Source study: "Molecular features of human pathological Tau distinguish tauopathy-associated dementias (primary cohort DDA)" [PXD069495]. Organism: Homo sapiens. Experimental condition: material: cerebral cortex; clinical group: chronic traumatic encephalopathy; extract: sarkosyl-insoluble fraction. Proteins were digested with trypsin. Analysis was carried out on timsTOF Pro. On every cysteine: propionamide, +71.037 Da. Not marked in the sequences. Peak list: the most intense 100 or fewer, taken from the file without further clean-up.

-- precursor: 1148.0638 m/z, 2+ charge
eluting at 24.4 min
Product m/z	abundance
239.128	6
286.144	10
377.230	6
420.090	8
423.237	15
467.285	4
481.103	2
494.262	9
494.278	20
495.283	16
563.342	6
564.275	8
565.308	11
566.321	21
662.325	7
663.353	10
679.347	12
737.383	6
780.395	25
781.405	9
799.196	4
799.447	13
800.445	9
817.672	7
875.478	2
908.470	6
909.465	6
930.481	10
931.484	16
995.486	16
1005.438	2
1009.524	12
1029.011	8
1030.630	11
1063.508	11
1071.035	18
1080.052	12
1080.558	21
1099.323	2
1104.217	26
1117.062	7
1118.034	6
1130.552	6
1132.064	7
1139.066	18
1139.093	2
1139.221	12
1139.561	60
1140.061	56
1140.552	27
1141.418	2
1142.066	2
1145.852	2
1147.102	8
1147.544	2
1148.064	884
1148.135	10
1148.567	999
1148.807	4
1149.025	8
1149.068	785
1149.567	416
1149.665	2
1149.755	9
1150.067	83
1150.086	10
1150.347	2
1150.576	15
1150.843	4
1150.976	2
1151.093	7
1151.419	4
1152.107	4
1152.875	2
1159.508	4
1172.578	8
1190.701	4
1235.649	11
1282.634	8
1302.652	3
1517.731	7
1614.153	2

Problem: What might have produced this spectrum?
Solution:
1) HTALAANTQSQQNMHTTTLAR 0.99

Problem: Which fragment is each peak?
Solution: 423.237 is b4+ | 494.278 is b5+ | 565.308 is b6+ | 662.325 is b7-NH3+ | 679.347 is b7+ | 780.395 is b8+ | 781.405 is b8+ isotope | 799.447 is y7+ | 800.445 is y7+ isotope | 908.470 is b9+ | 909.465 is b9+ isotope | 930.481 is y8+ | 995.486 is b10+ | 1029.011 is y19++ | 1071.035 is y20-NH3++ | 1139.066 is precursor-H2O++ | 1139.561 is precursor-NH3++ | 1140.061 is precursor-NH3++ isotope | 1148.064 is precursor++ | 1148.567 is precursor++ isotope | 1149.068 is precursor++ 2nd isotope | 1149.567 is precursor++ 3rd isotope | 1172.578 is y10+ | 1282.634 is y11-H2O+

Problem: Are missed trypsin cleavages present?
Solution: There are none.

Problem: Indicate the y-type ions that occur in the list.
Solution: y7, y8, y10 and y19.

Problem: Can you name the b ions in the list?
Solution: b4, b5, b6, b7, b8, b9 and b10.

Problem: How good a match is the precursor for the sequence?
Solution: The calculated m/z equals 1148.0666; accordingly, the error equals -2.4 ppm.